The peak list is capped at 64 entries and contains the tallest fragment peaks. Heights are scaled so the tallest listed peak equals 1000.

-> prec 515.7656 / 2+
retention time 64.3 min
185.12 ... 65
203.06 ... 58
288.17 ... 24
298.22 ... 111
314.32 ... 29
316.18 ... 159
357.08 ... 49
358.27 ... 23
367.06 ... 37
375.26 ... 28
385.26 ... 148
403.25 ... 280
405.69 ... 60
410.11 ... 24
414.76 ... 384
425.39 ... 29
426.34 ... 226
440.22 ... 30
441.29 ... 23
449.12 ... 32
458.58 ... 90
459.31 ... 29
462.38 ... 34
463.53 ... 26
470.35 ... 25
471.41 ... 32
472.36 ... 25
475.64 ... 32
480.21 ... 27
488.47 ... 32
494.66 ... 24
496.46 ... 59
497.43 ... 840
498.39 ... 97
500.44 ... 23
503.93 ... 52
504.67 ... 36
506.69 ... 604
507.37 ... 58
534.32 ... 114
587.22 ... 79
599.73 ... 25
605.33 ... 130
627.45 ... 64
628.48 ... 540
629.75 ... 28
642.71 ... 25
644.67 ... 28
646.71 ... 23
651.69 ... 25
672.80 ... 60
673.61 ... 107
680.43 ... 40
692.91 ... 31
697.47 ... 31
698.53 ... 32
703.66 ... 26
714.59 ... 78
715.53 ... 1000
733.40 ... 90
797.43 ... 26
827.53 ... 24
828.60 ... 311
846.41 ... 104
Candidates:
1. SDLSMAQLR[Label:13C(6)15N(4)] (very high)
Modified residues: a heavy SILAC label on R9
Formula: C35[13C]6H73N9[15N]4O15S
Calculated monoisotopic mass: 1029.5152 Da
Precursor mass error: +1.4 ppm
Explained intensity: 76%
Cleavages seen: 7 of 8
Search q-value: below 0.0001
Organism: Staphylococcus aureus
Residues whose order the peaks leave open: S1-D2
Peak labels: 203.06 b2 | 288.17 a3 | 298.22 y2 or b3-H2O | 316.18 b3 | 375.26 a4 | 385.26 b4-H2O | 403.25 b4 | 414.76 y7^2 | 426.34 y3 | 497.43 y4 | 498.39 y4+i | 506.69 parent-H2O^2 | 534.32 b5 | 587.22 b6-H2O | 605.33 b6 | 628.48 y5 | 697.47 y6-H2O | 715.53 y6 | 733.40 b7 | 828.60 y7 | 846.41 b8

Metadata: Sample organism: Staphylococcus aureus subsp. aureus str. Newman. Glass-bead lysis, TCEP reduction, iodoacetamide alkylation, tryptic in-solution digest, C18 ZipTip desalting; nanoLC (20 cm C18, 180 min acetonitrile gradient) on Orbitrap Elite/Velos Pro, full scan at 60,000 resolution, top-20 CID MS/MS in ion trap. Digestion: trypsin. Method used for fragmentation: CID. Fragment masses are of low resolution, good to about 0.5 m/z.